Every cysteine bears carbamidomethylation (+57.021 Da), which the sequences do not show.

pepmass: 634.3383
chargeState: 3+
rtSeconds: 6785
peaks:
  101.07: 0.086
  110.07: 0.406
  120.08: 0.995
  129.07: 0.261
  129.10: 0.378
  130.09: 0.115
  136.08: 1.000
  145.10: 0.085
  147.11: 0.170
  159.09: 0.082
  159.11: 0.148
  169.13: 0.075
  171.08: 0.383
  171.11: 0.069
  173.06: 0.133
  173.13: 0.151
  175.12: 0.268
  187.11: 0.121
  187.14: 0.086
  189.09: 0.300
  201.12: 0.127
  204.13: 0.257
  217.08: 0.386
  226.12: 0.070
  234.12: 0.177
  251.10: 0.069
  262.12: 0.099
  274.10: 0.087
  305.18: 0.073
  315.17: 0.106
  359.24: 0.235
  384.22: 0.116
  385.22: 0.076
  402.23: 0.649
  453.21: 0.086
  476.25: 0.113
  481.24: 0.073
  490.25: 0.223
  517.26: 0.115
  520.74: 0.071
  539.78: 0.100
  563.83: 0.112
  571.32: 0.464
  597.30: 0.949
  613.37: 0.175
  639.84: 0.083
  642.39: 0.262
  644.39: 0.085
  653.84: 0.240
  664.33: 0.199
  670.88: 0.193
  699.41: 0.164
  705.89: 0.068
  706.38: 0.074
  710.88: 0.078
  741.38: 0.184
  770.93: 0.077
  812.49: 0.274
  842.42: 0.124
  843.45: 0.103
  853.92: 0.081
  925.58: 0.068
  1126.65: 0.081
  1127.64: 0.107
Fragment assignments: 571.32 y5, 217.08 b2, 189.09 a2, 812.49 y7, 175.12 y1, 359.24 y3, 670.88 y12^2, 613.37 y11^2, 699.41 y6, 563.83 y10^2, 315.17 int. SNL, 274.10 b3, 1126.65 y10, 770.93 y14^2, 925.58 y8
Best candidate: TDGSSLDVSNLLKPDLAR
Confidence in the match: secure, 99%
Precursor error: +1.5 ppm
Explained intensity: 23%
Bond coverage: 12 of 17
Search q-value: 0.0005
Observed mass: 1899.993 Da
Residues the ladder does not order: T1-D2, S5-L6, S9-N10, P14-D15, L16-A17
Probable co-eluting peptide: LRDIQDTHVDLLGNDYFDPTGK [z=4] - 147.11 y1, 204.13 y2, 305.18 y3, 402.23 y4, 517.26 y5, 664.33 y6

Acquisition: The sample was digested using trypsin. Acquired on Q Exactive with HCD.